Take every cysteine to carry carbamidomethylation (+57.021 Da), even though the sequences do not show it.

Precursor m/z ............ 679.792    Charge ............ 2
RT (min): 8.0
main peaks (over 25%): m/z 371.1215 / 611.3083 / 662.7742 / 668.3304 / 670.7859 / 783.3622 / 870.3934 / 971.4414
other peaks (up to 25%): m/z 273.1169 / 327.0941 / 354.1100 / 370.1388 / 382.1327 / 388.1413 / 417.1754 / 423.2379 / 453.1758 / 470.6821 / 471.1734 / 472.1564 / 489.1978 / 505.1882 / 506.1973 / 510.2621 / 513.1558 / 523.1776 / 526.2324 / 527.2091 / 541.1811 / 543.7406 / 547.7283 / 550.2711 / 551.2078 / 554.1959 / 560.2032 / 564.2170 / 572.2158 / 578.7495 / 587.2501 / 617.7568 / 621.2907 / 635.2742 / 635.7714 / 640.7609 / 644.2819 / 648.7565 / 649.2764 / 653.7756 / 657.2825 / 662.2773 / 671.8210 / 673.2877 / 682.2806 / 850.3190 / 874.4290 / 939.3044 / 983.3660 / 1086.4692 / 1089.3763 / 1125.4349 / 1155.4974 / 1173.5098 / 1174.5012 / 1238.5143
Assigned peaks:
- 423.2379: y3
- 510.2621: y4
- 611.3083: y5
- 668.3304: y6
- 783.3622: y7
- 870.3934: y8
- 971.4414: y9
- 1086.4692: y10
- 543.7406: y10 2+
- 1173.5098: y11
- 587.2501: y11 2+
- 644.2819: y12 2+
- 273.1169: b3
- 388.1413: b4
- 489.1978: b5
- 1155.4974: y11-H2O
- 578.7495: y11-NH3 2+
- 635.2742: y12-H2O 2+
- 635.7714: y12-NH3 2+
- 370.1388: b4-H2O
- 371.1215: b4-NH3
- 670.7859: precursor-H2O 2+
Possible sequences:
1. ANSDTSDGTSTFR - confident
Calculated mass: 1357.5746 Da; Matched intensity: 61%; Backbone bonds with an ion: 10 of 12; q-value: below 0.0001; Source protein: Vacuolar protein sorting-associated protein 30 (VPS30, Q02948); Order taken from the database: T11-R13

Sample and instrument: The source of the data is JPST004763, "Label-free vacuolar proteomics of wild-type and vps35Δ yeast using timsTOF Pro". The sample under study is from Saccharomyces cerevisiae. Sample conditions: strain: BY4741; material: isolated vacuoles; genotype: wild type; time: stationary phase. Protein cleavage by trypsin. Data acquired on timsTOF Pro.